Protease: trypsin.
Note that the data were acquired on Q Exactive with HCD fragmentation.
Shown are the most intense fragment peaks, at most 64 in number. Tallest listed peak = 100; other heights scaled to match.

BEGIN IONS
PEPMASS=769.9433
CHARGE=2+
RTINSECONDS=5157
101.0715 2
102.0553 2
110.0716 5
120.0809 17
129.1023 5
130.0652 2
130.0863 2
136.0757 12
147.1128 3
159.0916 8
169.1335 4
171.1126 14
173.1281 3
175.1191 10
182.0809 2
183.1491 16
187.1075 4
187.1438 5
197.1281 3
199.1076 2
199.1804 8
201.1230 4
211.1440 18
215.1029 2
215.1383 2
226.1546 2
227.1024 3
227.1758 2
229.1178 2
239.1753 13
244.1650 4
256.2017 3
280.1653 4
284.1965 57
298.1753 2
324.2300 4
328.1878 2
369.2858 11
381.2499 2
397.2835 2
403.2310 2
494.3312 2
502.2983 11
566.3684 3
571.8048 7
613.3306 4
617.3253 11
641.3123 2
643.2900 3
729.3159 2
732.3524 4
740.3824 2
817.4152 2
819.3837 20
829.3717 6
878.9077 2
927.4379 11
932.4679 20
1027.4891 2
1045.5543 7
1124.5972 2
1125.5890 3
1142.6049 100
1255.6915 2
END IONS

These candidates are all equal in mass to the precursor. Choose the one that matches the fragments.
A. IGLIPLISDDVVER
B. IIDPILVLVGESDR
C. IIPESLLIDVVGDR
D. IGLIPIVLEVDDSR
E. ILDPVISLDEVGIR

A, which is IGLIPLISDDVVER. Number of matched b and y ions: 15 for A, 2 for B, 3 for C, 10 for D and 2 for E.

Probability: 0.99
Interpreted peaks: 102.06 (E immonium); 171.11 (b2); 173.13 (internal IS-CO); 175.12 (y1); 183.15 (internal IP-CO); 187.11 (internal DV-CO); 199.18 (internal LI-CO); 201.12 (internal IS); 211.14 (internal IP); 215.10 (internal DV); 227.18 (internal LI); 229.12 (internal VE); 256.20 (a3); 284.20 (b3); 324.23 (internal LIP); 328.19 (internal VVE); 369.29 (a4); 381.25 (internal GLIP); 397.28 (b4); 403.23 (y3); 494.33 (b5); 502.30 (y4); 571.80 (y10^2); 617.33 (y5); 641.31 (internal PLISDD); 732.35 (y6); 819.38 (y7); 932.47 (y8); 1045.55 (y9); 1124.60 (y10-H2O); 1142.60 (y10); 1255.69 (y11)